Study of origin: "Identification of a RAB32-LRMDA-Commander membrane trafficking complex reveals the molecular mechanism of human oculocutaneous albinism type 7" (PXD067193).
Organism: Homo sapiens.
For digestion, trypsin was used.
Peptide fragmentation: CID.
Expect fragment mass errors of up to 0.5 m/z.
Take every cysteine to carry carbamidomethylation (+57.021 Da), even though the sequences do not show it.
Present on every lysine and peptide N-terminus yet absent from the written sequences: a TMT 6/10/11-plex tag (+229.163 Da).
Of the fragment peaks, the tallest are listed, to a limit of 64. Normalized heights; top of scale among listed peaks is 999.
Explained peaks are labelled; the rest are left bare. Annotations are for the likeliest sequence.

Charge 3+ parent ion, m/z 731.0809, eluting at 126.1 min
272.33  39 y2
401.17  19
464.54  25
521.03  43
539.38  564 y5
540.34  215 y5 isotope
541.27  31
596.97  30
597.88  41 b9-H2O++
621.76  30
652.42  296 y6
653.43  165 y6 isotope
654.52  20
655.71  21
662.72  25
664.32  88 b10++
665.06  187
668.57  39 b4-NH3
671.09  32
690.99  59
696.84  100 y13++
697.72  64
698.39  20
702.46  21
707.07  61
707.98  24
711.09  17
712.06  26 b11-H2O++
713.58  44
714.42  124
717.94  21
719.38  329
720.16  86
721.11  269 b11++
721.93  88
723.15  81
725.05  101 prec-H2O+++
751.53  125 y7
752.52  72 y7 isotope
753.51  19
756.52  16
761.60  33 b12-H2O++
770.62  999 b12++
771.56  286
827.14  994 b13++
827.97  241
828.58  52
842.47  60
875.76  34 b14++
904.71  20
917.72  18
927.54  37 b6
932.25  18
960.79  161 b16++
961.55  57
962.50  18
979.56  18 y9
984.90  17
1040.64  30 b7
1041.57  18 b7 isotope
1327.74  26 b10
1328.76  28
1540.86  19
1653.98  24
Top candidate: ILDNNQLGDDLVLPGLPR
Match confidence: high, 99%
Other contenders: none
Mods: only the fixed ones | Molecular formula: C94[13C]4H164N25[15N]O30 | Theoretical neutral mass: 2190.2211 Da | Intensity explained: 65% | Backbone bonds with an ion: 10 of 17 | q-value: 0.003 | Source protein: Leucine-rich melanocyte differentiation-associated protein (LRMDA, Q9H2I8) | Organism: Homo sapiens | Precursor neutral mass: 2190.221 Da | Residues the ladder does not order: I1-N5, G8-D9, G15-L16, P17-R18